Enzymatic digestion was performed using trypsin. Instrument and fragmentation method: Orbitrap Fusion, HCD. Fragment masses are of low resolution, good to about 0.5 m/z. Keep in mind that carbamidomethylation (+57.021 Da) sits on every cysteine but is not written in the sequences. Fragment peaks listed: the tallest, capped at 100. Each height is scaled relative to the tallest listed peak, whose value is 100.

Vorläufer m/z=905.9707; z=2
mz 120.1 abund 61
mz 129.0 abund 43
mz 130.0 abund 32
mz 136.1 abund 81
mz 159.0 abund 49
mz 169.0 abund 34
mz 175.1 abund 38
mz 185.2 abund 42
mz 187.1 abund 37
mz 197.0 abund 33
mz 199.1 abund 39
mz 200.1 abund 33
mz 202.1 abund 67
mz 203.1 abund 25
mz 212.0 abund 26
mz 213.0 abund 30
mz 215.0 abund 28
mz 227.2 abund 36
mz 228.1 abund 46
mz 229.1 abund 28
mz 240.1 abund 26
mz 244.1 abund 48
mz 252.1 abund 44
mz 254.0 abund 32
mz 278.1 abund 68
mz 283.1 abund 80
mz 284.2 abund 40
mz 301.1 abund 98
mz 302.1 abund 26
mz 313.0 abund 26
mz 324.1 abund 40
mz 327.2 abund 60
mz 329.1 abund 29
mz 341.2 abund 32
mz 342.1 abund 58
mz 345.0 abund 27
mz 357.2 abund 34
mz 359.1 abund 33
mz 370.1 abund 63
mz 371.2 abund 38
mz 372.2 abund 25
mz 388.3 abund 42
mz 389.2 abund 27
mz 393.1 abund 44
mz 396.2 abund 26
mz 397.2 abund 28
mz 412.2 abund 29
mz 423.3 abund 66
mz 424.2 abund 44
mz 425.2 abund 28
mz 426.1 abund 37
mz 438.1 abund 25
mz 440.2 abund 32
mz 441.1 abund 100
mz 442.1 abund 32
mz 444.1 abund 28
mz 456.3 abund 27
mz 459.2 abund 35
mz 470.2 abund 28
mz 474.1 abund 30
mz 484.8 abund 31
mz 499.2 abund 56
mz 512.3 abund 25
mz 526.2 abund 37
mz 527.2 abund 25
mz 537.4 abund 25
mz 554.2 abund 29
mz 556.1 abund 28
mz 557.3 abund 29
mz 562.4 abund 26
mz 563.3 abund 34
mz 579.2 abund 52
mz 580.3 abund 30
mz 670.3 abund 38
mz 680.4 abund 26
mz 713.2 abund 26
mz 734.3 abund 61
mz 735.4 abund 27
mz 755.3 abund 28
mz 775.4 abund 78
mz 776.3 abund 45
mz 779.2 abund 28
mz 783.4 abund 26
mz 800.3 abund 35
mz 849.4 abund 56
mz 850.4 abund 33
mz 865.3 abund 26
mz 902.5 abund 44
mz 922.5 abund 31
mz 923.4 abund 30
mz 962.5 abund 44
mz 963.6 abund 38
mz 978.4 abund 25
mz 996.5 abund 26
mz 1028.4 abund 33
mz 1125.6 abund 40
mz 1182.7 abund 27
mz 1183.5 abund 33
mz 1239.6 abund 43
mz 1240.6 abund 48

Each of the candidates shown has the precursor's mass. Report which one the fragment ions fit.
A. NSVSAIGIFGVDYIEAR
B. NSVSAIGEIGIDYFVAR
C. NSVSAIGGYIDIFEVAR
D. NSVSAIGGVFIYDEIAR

Selected: C, NSVSAIGGYIDIFEVAR.

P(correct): 99%
Marked peaks: 120.1 -> F immonium; 136.1 -> Y immonium; 175.1 -> y1; 202.1 -> b2; 228.1 -> y2-18; 283.1 -> b3-18; 301.1 -> b3; 327.2 -> y3-18; 370.1 -> b4-18; 388.3 -> b4; 441.1 -> b5-18; 442.1 -> b5-18 iso1; 456.3 -> y4-18; 459.2 -> b5; 474.1 -> y4; 554.2 -> b6-18; 563.3 -> y9^2; 734.3 -> y6; 735.4 -> y6 iso1; 849.4 -> y7 or b9; 962.5 -> y8; 1125.6 -> y9; 1182.7 -> y10; 1239.6 -> y11